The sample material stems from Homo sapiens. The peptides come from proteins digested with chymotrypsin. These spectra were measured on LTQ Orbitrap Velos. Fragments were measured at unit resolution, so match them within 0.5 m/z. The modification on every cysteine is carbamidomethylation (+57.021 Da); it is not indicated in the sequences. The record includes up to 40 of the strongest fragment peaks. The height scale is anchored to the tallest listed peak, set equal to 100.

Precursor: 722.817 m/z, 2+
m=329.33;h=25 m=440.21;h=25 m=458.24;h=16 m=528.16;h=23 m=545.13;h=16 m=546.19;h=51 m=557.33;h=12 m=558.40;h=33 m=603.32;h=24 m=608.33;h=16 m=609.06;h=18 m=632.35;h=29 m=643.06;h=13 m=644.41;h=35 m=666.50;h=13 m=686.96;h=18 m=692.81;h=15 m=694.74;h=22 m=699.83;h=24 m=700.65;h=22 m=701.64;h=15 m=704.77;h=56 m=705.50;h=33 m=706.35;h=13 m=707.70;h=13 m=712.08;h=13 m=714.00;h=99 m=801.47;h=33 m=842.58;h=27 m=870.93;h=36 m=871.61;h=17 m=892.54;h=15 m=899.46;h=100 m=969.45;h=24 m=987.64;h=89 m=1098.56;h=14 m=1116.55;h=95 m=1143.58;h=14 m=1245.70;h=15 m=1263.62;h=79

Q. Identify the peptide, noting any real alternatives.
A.
#1 VTTDEGPTWEFY 99%

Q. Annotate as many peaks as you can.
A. y2 (329.33); y3-H2O (440.21); y3 (458.24); b5-H2O (528.16); b5 (546.19); b6 (603.32); y4 (644.41); precursor-H2O^2 (714.00); b8 (801.47); y6 (842.58); y7 (899.46); b9-H2O (969.45); b9 (987.64); b10-H2O (1098.56); b10 (1116.55); y9 (1143.58); b11-H2O (1245.70); b11 (1263.62)

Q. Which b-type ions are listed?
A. b5, b6, b8, b9, b10 and b11.

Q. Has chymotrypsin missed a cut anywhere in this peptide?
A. Missed cleavages: 2; C-terminal to W9 and F11.

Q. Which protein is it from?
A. Netrin-G2 (NTNG2, Q96CW9), residues 26 to 37.